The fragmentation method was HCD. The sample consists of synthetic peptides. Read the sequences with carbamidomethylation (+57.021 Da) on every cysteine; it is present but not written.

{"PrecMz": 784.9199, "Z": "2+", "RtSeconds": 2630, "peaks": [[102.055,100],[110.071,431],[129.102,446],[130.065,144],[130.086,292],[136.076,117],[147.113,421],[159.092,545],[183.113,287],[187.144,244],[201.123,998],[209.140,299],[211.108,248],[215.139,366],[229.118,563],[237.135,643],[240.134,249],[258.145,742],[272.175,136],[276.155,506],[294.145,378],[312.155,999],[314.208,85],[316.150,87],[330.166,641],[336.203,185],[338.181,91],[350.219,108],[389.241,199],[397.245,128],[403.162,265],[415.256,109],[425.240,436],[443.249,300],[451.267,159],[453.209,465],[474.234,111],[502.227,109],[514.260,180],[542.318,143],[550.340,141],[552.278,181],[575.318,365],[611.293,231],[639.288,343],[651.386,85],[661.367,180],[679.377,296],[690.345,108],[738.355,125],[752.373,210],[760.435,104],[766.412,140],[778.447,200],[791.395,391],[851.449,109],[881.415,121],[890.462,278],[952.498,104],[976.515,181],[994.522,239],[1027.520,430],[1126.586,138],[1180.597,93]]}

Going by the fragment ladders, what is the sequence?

The precursor at m/z 784.9199, charge 2+, has a neutral mass of 1567.825 Da.

y series | from C-terminus | start H2O + H+ (19.018):
y1 147.113: +128.095 = K
y2 276.155: +129.042 = E
y3 389.241: +113.086 = L/I
y4 575.318: +186.077 = W
y5 690.345: +115.027 = D
y6 791.395: +101.050 = T
y7 890.462: +99.067 = V
y8 1027.520: +137.058 = H
y9 1126.586: +99.066 = V
What remains between the final y ion and the whole peptide (MH+)? 442.25 = a gap, not read here

b ladder, read from the N-terminal end, beginning with a proton (1.007):
b2 229.118: +228.111 = a gap (could be D + L/I, or E + V, or M + P, in either order)
b3 330.166: +101.048 = T
b4 443.249: +113.083 = L/I
b5 542.318: +99.069 = V
b6 679.377: +137.059 = H
b7 778.447: +99.070 = V
b9 994.522: +216.075 = a gap (could be D + T, or E + S, in either order)
b10 1180.597: +186.075 = W
What is left from the last b ion to MH+ less water: 370.22 = a gap, not read here

Result: <228.111>TLVHVTDWLEK, incomplete where a mass is shown. Mass does not tell L from I, so L stands for either.

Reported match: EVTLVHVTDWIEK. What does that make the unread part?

EV weighs 228.111, for the gap of 228.111.
Whole peptide: calculated 1567.825 Da, measured 1567.825.

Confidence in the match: 99%
Peak assignments:
* 147.113 = y1
* 276.155 = y2
* 389.241 = y3
* 575.318 = y4
* 690.345 = y5
* 791.395 = y6
* 890.462 = y7
* 1027.520 = y8
* 514.260 = y8^2
* 1126.586 = y9
* 229.118 = b2
* 330.166 = b3
* 443.249 = b4
* 542.318 = b5
* 679.377 = b6
* 778.447 = b7
* 994.522 = b9
* 1180.597 = b10
* 129.102 = y1-H2O
* 130.086 = y1-NH3
* 258.145 = y2-H2O
* 211.108 = b2-H2O
* 312.155 = b3-H2O
* 425.240 = b4-H2O
* 661.367 = b6-H2O
* 760.435 = b7-H2O
* 976.515 = b9-H2O
* 102.055 = a1
* 201.123 = a2
* 415.256 = a4
* 651.386 = a6
* 187.144 = int TL-CO
* 209.140 = int VH-CO
* 215.139 = int TL
* 237.135 = int VH
* 314.208 = int VTL
* 316.150 = int VTD
* 336.203 = int VHV
* 338.181 = int HVT
* 350.219 = int LVH
* 403.162 = int TDW
* 451.267 = int TLVH
* 453.209 = int HVTD
* 502.227 = int VTDW
* 110.071 = immonium H
* 159.092 = immonium W